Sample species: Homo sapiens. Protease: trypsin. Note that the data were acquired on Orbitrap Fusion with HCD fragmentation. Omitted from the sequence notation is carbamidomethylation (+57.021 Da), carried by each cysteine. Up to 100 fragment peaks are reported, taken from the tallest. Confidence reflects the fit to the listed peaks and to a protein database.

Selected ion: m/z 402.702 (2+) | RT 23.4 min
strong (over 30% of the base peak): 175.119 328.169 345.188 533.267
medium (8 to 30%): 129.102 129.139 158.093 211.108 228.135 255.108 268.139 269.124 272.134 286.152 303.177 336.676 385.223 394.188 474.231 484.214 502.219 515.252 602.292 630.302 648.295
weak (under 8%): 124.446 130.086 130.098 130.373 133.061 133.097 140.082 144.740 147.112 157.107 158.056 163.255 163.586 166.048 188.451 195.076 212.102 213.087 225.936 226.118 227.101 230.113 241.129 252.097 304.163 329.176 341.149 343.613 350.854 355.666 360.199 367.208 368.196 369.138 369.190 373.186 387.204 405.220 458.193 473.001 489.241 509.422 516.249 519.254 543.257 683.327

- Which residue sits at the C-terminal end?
  Arginine (R)

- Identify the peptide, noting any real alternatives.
  RDDAATR
Estimated probability: 85%

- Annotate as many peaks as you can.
  175.119	y1
533.267	y5
648.295	y6
272.134	b2
458.193	b4
157.107	y1-H2O
158.093	y1-NH3
515.252	y5-H2O
255.108	b2-NH3
394.188	precursor-NH3^2

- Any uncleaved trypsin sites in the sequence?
  No cut occurred after R1, so the count is 1.

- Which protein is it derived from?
  Chromodomain-helicase-DNA-binding protein 6 (CHD6, Q8TD26), residues 2279 to 2285.

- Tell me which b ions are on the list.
  b2 and b4.